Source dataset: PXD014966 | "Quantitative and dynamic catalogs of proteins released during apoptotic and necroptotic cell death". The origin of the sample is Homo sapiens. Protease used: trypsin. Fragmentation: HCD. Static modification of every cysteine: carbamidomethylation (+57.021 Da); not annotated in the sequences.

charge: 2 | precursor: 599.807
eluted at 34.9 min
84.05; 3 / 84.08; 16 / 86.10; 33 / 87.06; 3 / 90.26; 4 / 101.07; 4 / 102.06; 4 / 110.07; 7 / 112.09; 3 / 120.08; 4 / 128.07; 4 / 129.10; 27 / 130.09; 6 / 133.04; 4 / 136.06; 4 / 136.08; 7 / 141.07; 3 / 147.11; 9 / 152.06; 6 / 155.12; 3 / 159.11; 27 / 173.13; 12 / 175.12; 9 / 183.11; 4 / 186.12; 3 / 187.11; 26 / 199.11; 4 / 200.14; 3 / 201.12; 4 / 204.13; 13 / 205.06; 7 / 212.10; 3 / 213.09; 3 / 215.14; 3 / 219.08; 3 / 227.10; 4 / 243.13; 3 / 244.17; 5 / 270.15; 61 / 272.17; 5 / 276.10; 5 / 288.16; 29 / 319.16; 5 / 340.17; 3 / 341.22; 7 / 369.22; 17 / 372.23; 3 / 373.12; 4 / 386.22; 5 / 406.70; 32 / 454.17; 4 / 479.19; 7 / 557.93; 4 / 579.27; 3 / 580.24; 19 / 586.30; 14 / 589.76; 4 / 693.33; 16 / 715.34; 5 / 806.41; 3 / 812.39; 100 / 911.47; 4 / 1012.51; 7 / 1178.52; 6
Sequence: SVTVPEAENPR (0.99)
Monoisotopic mass: 1197.5990 Da
Intensity explained: 58%
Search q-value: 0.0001
Observed mass: 1197.599 Da
Identified fragments: 84.05 is imm(E-H2O); 87.06 is imm(N); 102.06 is imm(E); 112.09 is imm(R-NH3); 159.11 is a2; 173.13 is internal-VT-CO; 175.12 is y1; 183.11 is internal-VT-H2O; 187.11 is b2; 199.11 is internal-PE-CO; 201.12 is internal-VT; 212.10 is internal-NP; 227.10 is internal-PE; 270.15 is b3-H2O; 272.17 is y2; 288.16 is b3; 369.22 is b4-H2O; 386.22 is y3; 406.70 is y7++; 586.30 is y5; 715.34 is y6; 812.39 is y7; 911.47 is y8; 1012.51 is y9